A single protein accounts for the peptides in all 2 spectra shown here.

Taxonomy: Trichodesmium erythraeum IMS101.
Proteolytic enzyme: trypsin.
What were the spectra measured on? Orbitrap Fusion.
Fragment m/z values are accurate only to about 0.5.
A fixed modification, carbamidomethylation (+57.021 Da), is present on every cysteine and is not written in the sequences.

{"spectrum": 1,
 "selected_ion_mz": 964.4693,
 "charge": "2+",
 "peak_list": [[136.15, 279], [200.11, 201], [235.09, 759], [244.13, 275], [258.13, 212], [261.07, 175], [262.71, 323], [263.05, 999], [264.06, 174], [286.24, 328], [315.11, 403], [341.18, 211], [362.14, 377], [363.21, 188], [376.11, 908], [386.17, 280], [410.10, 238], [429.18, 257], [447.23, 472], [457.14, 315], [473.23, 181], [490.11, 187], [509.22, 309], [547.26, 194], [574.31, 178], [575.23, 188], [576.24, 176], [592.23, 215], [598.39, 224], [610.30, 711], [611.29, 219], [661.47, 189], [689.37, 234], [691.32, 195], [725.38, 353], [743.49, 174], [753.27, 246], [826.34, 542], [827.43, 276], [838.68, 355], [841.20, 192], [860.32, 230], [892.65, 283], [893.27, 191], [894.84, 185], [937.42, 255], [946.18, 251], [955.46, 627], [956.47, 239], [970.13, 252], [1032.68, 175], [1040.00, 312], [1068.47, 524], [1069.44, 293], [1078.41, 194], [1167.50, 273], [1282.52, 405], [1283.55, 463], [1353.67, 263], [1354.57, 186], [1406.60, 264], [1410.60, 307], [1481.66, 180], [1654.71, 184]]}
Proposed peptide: DFLAAGADVIETDTFGGTK
Match probability: 0.99
Annotation: a2 (235.09); b2 (263.05); y4 (362.14); b3 (376.11); b4-H2O (429.18); b4 (447.23); y5 (509.22); a6 (547.26); b6 (575.23); y6-H2O (592.23); y6 (610.30); y6 iso1 (611.29); y7 (725.38); y8 (826.34); y8 iso1 (827.43); b9 (860.32); y9-H2O (937.42); y10 (1068.47); y10 iso1 (1069.44); y11 (1167.50); y12 (1282.52); y13 (1353.67); y13 iso1 (1354.57); y14 (1410.60); y15 (1481.66)

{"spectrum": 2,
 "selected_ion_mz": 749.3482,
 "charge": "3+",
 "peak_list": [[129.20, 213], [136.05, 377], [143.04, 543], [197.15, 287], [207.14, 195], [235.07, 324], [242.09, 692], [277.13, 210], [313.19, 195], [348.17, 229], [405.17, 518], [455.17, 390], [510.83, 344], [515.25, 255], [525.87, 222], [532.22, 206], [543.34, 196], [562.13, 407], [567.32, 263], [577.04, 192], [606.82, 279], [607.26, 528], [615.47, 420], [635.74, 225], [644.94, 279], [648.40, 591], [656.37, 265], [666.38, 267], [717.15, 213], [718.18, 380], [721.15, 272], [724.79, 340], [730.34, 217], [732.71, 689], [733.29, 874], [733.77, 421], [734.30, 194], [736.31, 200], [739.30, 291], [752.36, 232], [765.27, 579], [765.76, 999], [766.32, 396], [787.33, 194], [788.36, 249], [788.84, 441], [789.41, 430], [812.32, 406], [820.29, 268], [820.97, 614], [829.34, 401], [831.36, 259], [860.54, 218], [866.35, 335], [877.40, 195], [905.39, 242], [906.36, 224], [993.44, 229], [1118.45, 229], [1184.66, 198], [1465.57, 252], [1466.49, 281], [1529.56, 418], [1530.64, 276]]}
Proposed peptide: AAVAYLQPYM(ox)EKEESGDNSK
Match probability: 0.99
Annotation: y1-H2O (129.20); Imm-Y (136.05); b2 (143.04); b3 (242.09); b4 (313.19); y3 (348.17); y13^3 (510.83); y10^2 (562.13); y6 (607.26); y11^2 (635.74); y12^2 or b7 (717.15); y7 (736.31); y13^2 (765.76); b14^2 or y14-H2O^2 (820.29); y14^2 (829.34); y9 (993.44); y13 (1529.56); y13 iso1 (1530.64)

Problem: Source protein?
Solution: Methionine synthase (Tery_1073, Q116Y2).

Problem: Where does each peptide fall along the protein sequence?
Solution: DFLAAGADVIETDTFGGTK (64-82), AAVAYLQPYMEKEESGDNSK (706-725).

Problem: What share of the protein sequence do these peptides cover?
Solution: 39 of the 1197 residues, or 3%.